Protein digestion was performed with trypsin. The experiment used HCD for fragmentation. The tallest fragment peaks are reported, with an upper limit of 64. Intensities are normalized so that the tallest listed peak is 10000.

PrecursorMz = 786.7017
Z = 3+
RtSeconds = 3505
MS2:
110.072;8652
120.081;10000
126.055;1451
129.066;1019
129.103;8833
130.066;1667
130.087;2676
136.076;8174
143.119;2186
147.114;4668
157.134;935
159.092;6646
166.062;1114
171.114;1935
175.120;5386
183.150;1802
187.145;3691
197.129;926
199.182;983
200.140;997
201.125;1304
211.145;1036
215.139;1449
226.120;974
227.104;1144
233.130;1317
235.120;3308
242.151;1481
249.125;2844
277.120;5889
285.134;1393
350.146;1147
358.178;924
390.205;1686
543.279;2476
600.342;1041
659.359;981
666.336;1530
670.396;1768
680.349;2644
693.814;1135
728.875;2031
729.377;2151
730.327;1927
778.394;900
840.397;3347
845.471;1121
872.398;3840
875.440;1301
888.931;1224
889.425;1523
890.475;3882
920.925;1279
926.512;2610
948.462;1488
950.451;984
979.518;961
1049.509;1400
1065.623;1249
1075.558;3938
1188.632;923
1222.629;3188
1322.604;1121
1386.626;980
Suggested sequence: FELQPPPYPMDALEPHM[Oxidation]SSR
Estimated probability: 0.85
Competing matches: none found
Modified residues: oxidation on M17; Elemental formula: C105H156N26O32S2; Error: +0.5 ppm; Intensity explained: 38%; Backbone bonds with an ion: 7 of 19; Order taken from the database: F1-E2, P6-Y8, P9-E14, P15-S19
Interpreted peaks:
  110.072 Imm-H
  120.081 Imm-F
  136.076 Imm-Y
  175.120 y1
  249.125 a2
  277.120 b2
  358.178 int PPY
  390.205 b3
  666.336 y6-CH4SO
  693.814 y12++
  730.327 y6
  840.397 y15-CH4SO++
  872.398 y15++
  888.931 y16-CH4SO++
  889.425 y16-CH4SO++ 13C
  920.925 y16++